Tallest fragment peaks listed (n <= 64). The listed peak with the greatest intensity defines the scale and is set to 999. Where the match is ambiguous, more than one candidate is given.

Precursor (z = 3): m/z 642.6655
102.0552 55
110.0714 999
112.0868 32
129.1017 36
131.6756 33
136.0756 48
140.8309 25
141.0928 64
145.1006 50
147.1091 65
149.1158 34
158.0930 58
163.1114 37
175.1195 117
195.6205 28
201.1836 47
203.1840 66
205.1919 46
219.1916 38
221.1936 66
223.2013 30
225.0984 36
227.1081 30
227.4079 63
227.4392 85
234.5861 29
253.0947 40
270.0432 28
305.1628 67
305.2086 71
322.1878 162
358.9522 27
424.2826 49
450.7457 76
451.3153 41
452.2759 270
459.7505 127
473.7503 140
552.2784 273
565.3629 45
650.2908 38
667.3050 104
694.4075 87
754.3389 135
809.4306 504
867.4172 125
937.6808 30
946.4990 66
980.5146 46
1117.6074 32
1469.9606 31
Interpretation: (+304.21)-FIEDHLLSN(+0.98)TEFR
Est. probability: 99%
Molecular formula: C80[13C]7H132N21[15N]O27
Theoretical neutral mass: 1924.9837 Da
Error: -4.7 ppm
Matched intensity: 71%
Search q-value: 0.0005
Neutral mass: 1924.975 Da
Order taken from the database: T10-E11
Peak identities:
| m/z | ion |
|---|---|
| 110.0714 | imm. H |
| 809.4306 | b4 |
| 552.2784 | y4 |
| 452.2759 | b1 |
| 322.1878 | y2 |
| 473.7503 | b5(2+) |
| 754.3389 | y6 |
| 867.4172 | y7 |
| 175.1195 | y1 |
| 667.3050 | y5 |
| 694.4075 | b3 |
| 305.1628 | y2-NH3 |
| 946.4990 | b5 |
| 158.0930 | y1-NH3 |
| 102.0552 | imm. E |
| 424.2826 | a1 |
| 980.5146 | y8 |
| 565.3629 | b2 |
| 253.0947 | DH internal |
| 225.0984 | DH-CO internal |
| 112.0868 | imm. R-NH3 |

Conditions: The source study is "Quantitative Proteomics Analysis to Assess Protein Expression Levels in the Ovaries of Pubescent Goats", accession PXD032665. The specimen is from Capra hircus. Digested with trypsin. The mass spectrometer was Q Exactive HF.